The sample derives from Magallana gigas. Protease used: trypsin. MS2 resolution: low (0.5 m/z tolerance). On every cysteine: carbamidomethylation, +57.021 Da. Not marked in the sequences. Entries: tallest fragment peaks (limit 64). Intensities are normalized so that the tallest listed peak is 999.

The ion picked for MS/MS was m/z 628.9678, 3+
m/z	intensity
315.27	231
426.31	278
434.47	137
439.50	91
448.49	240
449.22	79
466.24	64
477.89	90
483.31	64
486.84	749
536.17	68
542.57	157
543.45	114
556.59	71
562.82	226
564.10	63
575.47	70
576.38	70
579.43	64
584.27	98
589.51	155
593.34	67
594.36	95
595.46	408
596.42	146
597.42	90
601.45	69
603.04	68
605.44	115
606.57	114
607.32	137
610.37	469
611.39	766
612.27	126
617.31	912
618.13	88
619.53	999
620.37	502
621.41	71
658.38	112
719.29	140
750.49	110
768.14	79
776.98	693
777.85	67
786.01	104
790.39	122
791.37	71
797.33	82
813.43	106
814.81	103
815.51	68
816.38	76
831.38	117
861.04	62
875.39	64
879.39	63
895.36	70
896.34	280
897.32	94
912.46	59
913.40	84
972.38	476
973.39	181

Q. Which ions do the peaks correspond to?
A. {"y(3)": 315.27, "y(9)^2": 486.84, "y(11)^2": 593.34, "y(14)^2": 750.49, "b(14)-H2O^2": 776.98, "b(14)^2": 786.01, "b(7)-NH3": 797.33, "y(15)^2": 814.81, "y(8)": 875.39, "b(8)": 913.40, "y(9)": 972.38, "y(9) iso1": 973.39}

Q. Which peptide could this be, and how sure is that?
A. QQEGKENVPTENTDPAK (99%)

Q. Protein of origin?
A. Tudor domain-containing protein 7 (CGI_10018436, K1QZD2), residues 208 to 224; the same sequence is also encoded elsewhere (other genes: 2).